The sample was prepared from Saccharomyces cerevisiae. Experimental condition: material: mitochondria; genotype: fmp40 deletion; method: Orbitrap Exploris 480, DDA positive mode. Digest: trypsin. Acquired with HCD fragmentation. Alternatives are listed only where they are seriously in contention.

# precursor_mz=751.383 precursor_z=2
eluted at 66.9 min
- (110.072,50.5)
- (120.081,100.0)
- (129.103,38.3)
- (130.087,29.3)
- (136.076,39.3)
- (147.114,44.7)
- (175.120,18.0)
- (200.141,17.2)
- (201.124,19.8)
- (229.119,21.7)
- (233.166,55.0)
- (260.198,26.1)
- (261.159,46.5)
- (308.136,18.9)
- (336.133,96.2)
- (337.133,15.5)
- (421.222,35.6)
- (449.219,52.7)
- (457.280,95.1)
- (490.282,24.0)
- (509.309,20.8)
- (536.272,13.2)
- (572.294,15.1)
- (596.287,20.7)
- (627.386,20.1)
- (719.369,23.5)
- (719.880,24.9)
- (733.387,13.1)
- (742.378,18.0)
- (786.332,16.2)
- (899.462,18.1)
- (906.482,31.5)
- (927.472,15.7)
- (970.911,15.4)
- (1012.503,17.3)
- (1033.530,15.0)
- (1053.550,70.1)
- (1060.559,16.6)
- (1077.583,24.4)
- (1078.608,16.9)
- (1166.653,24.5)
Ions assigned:
- H immonium, 110.072
- F immonium, 120.081
- y1-H2O, 129.103
- y1-NH3, 130.087
- y1, 147.114
- SL internal, 201.124
- y2, 260.198
- a3, 308.136
- b3, 336.133
- a4, 421.222
- b4, 449.219
- y4, 490.282
- b5, 596.287
- p-H2O^2+, 742.378
- y8, 906.482
- y9, 1053.550
- y10, 1166.653
What it could be:
- [Gln->pyro-Glu]-QSHLFSSLETELK | 99%
Formula: C67H104N16O23; Cleavages seen: 6 of 12; Species: Saccharomyces cerevisiae; Residues the ladder does not order: Q1-H3, S6-E9, T10-E11